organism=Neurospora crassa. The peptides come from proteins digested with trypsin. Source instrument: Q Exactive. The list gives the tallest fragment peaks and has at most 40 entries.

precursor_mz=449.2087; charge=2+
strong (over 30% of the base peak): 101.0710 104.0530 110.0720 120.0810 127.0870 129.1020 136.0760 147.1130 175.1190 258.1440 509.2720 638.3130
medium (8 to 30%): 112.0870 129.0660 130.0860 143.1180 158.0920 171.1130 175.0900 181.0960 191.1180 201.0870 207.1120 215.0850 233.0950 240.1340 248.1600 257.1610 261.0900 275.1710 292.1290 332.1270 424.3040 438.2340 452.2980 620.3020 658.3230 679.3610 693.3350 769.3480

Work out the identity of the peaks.
imm. M (104.05), y1-H2O (129.10), imm. Y (136.08), a2 (101.07), y1 (147.11), y2-NH3 (258.14), y5 (638.31), y4 (509.27), y1-NH3 (130.09), b2 (129.07), internal ME (261.09), internal AME (332.13), internal YQ (292.13), y2 (275.17), y3 (438.23), internal ME-CO (233.10), y2-H2O (257.16), y5-H2O (620.30), internal EA (201.09), y6 (769.35)

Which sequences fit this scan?
1. GAMEAYQK (99%)

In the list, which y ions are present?
y1, y2, y3, y4, y5 and y6.